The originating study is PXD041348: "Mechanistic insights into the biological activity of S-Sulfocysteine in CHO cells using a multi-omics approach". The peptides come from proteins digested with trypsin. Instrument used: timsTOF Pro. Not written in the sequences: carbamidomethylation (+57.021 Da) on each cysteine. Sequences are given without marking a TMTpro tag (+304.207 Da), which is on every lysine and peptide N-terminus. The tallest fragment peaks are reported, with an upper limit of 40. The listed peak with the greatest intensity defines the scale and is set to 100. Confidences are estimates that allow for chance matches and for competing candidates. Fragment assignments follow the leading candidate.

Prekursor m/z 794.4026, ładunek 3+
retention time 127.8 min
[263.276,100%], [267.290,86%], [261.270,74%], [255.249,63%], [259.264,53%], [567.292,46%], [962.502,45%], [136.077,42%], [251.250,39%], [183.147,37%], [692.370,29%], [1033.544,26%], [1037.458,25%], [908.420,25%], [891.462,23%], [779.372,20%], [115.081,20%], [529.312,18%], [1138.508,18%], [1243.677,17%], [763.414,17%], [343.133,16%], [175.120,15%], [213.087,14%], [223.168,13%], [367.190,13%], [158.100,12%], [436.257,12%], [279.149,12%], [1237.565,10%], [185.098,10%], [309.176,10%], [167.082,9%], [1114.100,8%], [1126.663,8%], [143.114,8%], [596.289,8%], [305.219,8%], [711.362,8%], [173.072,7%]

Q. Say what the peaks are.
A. y1 (175.120); y5 (529.312); y6 (692.370); y7 (763.414); y8 (891.462); y9 (962.502); y10 (1033.544); y12 (1243.677); b1 (436.257); b2 (567.292); b4 (779.372); b5 (908.420); b6 (1037.458); b7 (1138.508); imm(Y) (136.077)

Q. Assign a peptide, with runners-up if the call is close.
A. MMPDEETPLAAQAYGLSPR [high, 90%]

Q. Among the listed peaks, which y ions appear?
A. y1, y5, y6, y7, y8, y9, y10 and y12.